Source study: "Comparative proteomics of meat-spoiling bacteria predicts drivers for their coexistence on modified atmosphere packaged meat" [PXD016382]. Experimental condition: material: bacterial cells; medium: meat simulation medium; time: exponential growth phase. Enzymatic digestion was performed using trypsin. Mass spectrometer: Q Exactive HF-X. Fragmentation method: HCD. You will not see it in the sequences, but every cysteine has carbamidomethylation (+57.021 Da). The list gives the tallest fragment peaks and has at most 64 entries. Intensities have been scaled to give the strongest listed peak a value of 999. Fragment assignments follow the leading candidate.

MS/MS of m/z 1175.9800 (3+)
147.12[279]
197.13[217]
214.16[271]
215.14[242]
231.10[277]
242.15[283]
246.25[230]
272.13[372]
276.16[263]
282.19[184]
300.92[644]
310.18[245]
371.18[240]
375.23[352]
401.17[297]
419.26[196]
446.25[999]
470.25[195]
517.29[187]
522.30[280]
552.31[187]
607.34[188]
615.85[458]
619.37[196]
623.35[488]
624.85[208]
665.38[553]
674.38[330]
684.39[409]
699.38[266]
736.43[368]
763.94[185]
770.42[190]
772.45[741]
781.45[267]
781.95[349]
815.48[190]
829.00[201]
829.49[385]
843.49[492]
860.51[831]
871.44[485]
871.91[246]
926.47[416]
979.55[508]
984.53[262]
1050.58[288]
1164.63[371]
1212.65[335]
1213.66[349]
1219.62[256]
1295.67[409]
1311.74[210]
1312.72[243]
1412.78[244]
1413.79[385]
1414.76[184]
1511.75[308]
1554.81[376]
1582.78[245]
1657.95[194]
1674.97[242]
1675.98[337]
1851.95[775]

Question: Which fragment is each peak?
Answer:
ion	m/z
y_1	147.12
y_2	276.16
y_3	375.23
y_4	522.30
y_5	623.35
y_6	736.43
y_9	979.55
y_10	1050.58
y_11	1164.63
y_12	1295.67
y_14	1511.75
y_15	1582.78
y_18	1851.95
y_18 2+	926.47
b_2	242.15
b_8	860.51
b_12 2+	624.85
b_13 2+	674.38
b_15 2+	781.45
b_16	1674.97
y_10-NH3 2+	517.29
b_8-NH3	843.49
b_12-H2O 2+	615.85
b_13-H2O 2+	665.38
b_15-H2O 2+	772.45
b_16-NH3	1657.95
b_16-H2O 2+	829.00
b_16-NH3 2+	829.49
a_2	214.16
int. LT-H2O	197.13
int. LT	215.14
int. ALP	282.19
b_15 2+ isotope	781.95
b_16 isotope	1675.98

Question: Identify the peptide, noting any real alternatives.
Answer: QLPIHSALPFGSVLTLPATASEMNAGSVITFVEK [99%]

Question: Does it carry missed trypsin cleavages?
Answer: No.

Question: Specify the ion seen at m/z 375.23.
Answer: mz=375.23; ion=y_3; description=the last 3 residues (VEK), charge 1+

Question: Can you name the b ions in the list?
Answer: b2, b8, b12, b13, b15 and b16.